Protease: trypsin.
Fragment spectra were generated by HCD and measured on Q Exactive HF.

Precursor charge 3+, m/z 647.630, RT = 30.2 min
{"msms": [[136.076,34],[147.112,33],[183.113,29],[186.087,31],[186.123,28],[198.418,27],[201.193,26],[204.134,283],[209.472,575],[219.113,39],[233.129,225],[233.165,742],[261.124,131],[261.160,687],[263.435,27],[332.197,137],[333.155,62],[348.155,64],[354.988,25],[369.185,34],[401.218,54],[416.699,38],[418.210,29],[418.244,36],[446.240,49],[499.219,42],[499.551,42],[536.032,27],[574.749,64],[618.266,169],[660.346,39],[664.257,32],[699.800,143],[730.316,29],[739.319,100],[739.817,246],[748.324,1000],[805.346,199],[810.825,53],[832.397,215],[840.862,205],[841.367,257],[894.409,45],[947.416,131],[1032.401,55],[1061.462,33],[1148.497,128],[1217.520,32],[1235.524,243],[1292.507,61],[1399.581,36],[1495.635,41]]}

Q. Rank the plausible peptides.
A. LFANPYSSNN(+0.98)GDRQGDGK (prob. 0.99)

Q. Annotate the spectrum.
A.
| m/z | ion |
|---|---|
| 136.08 | immonium Y |
| 147.11 | y1 |
| 186.09 | internal AN |
| 186.12 | y2-H2O |
| 204.13 | y2 |
| 219.11 | internal FA |
| 233.13 | internal PY-CO |
| 233.17 | a2 |
| 261.12 | internal PY |
| 261.16 | b2 |
| 332.20 | b3 |
| 333.16 | internal FAN |
| 348.16 | internal PYS |
| 416.70 | y8 2+ |
| 418.24 | a4 |
| 446.24 | b4 |
| 574.75 | y11 2+ |
| 618.27 | y12 2+ |
| 660.35 | y6 |
| 664.26 | internal PYSSNN(+0.98) |
| 699.80 | y13 2+ |
| 739.32 | y14-H2O 2+ |
| 739.82 | y14-NH3 2+ |
| 748.32 | y14 2+ |
| 805.35 | y15 2+ |
| 832.40 | y8 |
| 840.86 | y16 2+ |
| 841.37 | y16 2+ isotope |
| 947.42 | y9 |
| 1061.46 | y10 |
| 1148.50 | y11 |
| 1217.52 | y12-H2O |
| 1235.52 | y12 |
| 1495.64 | y14 |

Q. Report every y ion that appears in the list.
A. y1, y2, y6, y8, y9, y10, y11, y12, y13, y14, y15 and y16.